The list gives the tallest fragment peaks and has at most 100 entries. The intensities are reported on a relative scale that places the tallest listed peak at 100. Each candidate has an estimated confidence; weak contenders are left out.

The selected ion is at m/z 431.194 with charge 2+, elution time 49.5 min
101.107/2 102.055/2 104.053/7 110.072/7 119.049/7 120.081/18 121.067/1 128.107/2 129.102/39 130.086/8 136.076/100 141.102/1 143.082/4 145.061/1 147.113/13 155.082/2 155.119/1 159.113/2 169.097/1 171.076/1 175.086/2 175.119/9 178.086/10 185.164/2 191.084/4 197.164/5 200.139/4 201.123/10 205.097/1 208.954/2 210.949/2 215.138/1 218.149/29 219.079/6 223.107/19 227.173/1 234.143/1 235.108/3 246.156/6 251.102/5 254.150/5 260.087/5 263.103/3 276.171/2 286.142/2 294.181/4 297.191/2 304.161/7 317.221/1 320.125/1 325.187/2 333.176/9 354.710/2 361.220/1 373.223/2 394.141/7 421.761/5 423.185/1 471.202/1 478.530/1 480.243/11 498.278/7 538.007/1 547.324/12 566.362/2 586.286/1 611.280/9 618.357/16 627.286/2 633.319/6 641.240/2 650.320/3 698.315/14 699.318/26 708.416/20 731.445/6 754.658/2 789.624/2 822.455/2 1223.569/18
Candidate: YSMFDAK
Probability: 99%
Alternative assignments: -
Modified residues: none | Theoretical neutral mass: 860.3738 Da | Explained intensity: 56% | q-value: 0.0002 | Source protein: Dynein, axonemal, heavy chain 3, isoform D (Dnah3, Q9VZ77) | Observed mass: 860.373 Da | Order not shown by the fragments: none
Assigned peaks: 147.113 (y1) | 218.149 (y2) | 333.176 (y3) | 480.243 (y4) | 611.280 (y5) | 698.315 (y6) | 251.102 (b2) | 129.102 (y1-H2O) | 130.086 (y1-NH3) | 200.139 (y2-H2O) | 201.123 (y2-NH3) | 223.107 (a2) | 191.084 (int SM-CO) | 219.079 (int SM) | 235.108 (int FD-CO) | 263.103 (int FD) | 394.141 (int MFD) | 101.107 (Imm-K) | 104.053 (Imm-M) | 120.081 (Imm-F) | 136.076 (Imm-Y)

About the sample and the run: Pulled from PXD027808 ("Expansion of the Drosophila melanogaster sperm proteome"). Source organism: Drosophila melanogaster. Experimental condition: strain: w1118; material: sperm from seminal vesicles; time: 7 days old; medium: cornmeal medium. Protease: trypsin. Note that the instrument was Q Exactive.